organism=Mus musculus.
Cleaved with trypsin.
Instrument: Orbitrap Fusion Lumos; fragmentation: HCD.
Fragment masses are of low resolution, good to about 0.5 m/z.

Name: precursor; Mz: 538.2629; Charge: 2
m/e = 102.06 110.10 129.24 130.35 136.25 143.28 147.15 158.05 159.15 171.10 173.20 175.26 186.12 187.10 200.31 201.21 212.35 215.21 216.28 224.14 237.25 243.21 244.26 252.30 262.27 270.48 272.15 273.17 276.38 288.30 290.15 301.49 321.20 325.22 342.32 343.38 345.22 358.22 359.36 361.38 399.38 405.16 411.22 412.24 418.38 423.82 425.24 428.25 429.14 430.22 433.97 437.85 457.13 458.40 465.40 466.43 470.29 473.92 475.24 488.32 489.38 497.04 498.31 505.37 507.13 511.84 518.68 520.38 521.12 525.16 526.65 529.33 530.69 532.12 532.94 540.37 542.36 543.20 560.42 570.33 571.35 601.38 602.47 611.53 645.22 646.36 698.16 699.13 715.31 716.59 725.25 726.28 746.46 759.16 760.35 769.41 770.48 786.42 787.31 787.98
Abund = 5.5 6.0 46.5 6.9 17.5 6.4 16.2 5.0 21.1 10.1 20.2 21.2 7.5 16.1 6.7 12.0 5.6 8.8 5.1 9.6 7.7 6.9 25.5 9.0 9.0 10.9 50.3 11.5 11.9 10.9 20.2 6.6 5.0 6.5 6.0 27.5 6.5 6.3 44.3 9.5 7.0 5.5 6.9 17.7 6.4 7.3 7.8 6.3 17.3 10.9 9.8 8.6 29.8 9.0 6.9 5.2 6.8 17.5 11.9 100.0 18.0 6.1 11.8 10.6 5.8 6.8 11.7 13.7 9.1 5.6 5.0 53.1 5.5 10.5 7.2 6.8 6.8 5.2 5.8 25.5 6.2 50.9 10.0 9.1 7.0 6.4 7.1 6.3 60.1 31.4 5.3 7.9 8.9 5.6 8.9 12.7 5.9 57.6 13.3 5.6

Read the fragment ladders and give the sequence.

The 2+ precursor ion, m/z 538.2629, has neutral mass 1074.511 Da.

y series, reading in from the C-terminus, initial value water plus a proton (19.018):
y1 175.26: +156.24 = R
y2 288.30: +113.04 = L/I
y3 359.36: +71.06 = A
y4 488.32: +128.96 = E
y5 601.38: +113.06 = L/I
y6 715.31: +113.93 = N
y7 786.42: +71.11 = A
From the last y ion to the intact peptide (MH+): 289.10 = tentatively C(+57.02) + E, order unknown

Start at 1.007 (a proton) and follow the b series from the N-terminus:
b2 290.15: +289.14 = tentatively C(+57.02) + E, order unknown
b4 475.24: +185.09 = tentatively A + N, or G + K/Q, order unknown

Together the steps give <289.14>ANLEALR, with each open stretch written as its mass. L is written for L/I.

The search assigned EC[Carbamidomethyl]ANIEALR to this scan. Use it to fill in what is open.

289.14 = EC[Carbamidomethyl] (calculated 289.073)
The peptide's calculated mass is 1074.513 Da.

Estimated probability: 99%
Peak labels:
y1: 175.26
y2: 288.30
y3: 359.36
y4: 488.32
y5: 601.38
y6: 715.31
y7: 786.42
y8^2: 473.92
b2: 290.15
b4: 475.24
y3-17: 342.32
y4-18: 470.29
y7-17: 769.41
b2-18: 272.15
b4-18: 457.13
b5-18: 570.33
a1: 102.06
p-18^2: 529.33
y4 M+1: 489.38
y5 M+1: 602.47
y7 M+1: 787.31